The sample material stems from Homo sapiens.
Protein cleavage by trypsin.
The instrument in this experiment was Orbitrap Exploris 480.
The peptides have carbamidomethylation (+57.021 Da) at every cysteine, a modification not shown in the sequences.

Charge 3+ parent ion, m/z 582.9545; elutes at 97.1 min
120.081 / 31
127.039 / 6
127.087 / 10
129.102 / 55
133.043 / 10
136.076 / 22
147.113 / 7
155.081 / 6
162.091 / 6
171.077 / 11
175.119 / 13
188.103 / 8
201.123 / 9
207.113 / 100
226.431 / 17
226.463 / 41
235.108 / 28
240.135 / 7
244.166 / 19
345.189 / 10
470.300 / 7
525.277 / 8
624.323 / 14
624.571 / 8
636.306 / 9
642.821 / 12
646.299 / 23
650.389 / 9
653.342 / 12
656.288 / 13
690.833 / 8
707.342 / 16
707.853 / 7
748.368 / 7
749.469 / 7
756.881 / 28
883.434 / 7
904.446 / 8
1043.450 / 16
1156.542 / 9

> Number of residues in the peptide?
15 residues.

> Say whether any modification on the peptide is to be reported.
None.

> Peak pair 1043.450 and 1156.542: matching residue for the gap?
Observed 113.092, residue mass 113.084, matched to leucine or isoleucine (L/I).

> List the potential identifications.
{"SFVEKLCTEQGSHPK": 0.99}

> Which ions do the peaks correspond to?
147.11 y1, 244.17 y2, 525.28 y5, 653.34 y6, 883.43 y8, 1043.45 y9, 1156.54 y10, 642.82 y11++, 707.34 y12++, 756.88 y13++, 235.11 b2, 129.10 y1-H2O, 636.31 y6-NH3, 748.37 y13-NH3++, 207.11 a2, 470.30 int(VEKL), 120.08 imm. F, 133.04 imm. C(cam)

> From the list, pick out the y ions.
y1, y2, y5, y6, y8, y9, y10, y11, y12 and y13.

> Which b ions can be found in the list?
b2.

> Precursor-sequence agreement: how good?
+0.6 ppm, based on a calculated m/z of 582.9542.

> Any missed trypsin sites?
1 missed, following K5.